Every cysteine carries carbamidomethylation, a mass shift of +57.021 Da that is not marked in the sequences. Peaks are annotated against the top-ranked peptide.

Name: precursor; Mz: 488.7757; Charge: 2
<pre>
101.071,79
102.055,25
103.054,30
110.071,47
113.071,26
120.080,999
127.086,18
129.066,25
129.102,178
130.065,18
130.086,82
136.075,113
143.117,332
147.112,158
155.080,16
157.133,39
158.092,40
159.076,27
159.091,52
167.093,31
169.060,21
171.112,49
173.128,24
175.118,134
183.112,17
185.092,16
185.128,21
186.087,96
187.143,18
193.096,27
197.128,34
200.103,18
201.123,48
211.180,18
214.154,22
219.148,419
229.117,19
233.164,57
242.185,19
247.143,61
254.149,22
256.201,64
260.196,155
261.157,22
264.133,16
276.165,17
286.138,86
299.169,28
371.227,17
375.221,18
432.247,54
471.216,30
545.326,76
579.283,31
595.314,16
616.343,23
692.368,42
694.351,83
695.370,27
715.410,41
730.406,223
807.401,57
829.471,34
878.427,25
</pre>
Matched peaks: 147.112 is y1, 260.196 is y2, 375.221 is y3, 432.247 is y4, 545.326 is y5, 730.406 is y7, 829.471 is y8, 247.143 is b2, 129.102 is y1-H2O, 130.086 is y1-NH3, 242.185 is y2-H2O, 219.148 is a2, 276.165 is a3, 143.117 is internal-LG-CO, 158.092 is internal-GQ-CO, 171.112 is internal-LG, 186.087 is internal-GQ, 201.123 is internal-DL-CO, 229.117 is internal-DL, 286.138 is internal-LGD, 299.169 is internal-GQL, 101.071 is imm Q, 120.080 is imm F
Match: FVGQLGDLK (99%)
PTMs: none
Elemental formula: C45H73N11O13
Calculated mass: 975.5389 Da
Bond coverage: 7 of 8
Observed mass: 975.537 Da

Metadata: Protease for the digest: trypsin. Recorded with HCD fragmentation (instrument: Q Exactive HF).